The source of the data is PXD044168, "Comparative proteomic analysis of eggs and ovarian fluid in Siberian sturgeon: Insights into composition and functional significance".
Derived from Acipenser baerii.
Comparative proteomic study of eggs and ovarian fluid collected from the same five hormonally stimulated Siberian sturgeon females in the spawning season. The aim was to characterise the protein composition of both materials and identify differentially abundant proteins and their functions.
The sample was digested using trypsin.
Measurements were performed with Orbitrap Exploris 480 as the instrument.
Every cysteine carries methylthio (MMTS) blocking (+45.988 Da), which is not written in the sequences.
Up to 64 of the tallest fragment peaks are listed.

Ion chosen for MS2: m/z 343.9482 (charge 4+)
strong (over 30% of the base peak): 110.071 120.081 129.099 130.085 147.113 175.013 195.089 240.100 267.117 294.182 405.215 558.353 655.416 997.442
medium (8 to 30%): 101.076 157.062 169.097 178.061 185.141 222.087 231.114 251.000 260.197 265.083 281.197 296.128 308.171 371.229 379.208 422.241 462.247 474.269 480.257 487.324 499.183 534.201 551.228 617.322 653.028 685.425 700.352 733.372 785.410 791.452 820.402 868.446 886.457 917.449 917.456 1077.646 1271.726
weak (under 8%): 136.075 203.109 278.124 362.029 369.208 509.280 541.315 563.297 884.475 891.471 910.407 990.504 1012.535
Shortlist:
  TGHLATHPAVQLK (almost certain)
PTMs: none | Elemental formula: C61H101N19O17 | Theoretical neutral mass: 1371.7623 Da | Intensity explained: 34% | Bond coverage: 7 of 12 | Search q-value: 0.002 | Protein: Vitellogenin-like (AOXY_G13922, A0AAD8G1Q3) | Residues the ladder does not order: G2-H3, L4-A5, T6-H7, P8-A9, V10-Q11
Annotated peaks:
m/z 110.071: H immonium
m/z 130.085: y1-NH3
m/z 147.113: y1
m/z 260.197: y2
m/z 278.124: b3-H2O
m/z 308.171: int. GHL
m/z 371.229: y3-NH3
m/z 379.208: int. GHLA
m/z 462.247: b5-H2O
m/z 474.269: y9-NH3^2
m/z 480.257: b5
m/z 487.324: y4
m/z 563.297: b6-H2O
m/z 655.416: y6
m/z 700.352: b7-H2O
m/z 868.446: b9-H2O
m/z 886.457: b9
m/z 1077.646: y10
m/z 1271.726: y12